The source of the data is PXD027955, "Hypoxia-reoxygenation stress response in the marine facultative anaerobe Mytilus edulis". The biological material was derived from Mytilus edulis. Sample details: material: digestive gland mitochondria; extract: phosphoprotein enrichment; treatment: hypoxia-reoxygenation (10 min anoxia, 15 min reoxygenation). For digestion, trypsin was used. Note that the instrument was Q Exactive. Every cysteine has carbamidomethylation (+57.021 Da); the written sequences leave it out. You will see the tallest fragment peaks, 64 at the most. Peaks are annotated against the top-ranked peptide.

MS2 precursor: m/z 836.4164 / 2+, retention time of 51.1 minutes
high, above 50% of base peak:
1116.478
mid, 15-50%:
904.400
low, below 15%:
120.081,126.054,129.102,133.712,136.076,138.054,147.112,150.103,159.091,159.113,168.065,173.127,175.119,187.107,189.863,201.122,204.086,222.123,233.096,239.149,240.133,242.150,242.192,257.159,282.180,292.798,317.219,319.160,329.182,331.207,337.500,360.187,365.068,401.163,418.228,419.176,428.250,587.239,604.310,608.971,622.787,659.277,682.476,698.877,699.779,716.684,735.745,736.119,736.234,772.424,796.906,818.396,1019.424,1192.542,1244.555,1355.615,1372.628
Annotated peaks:
ion	m/z
a2	159.113
int. SI-CO	173.127
y1	175.119
b2	187.107
int. SI	201.122
int. IQ	242.150
int. QK	257.159
b3-H2O	282.180
int. SIQ	329.182
y3	331.207
b4	428.250
y11(2+)	622.787
y8	904.400
y9	1019.424
y10	1116.478
y11	1244.555
y12-NH3	1355.615
y12	1372.628
Match: VSIQKPDGEEEEVGR 99%
Mods: none
Monoisotopic mass: 1670.8111 Da
Mass error: +4.2 ppm
Explained intensity: 53%
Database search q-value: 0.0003
Species: Mytilus edulis
Order not fixed by the main ion series: V1-S2, G8-E12, V13-G14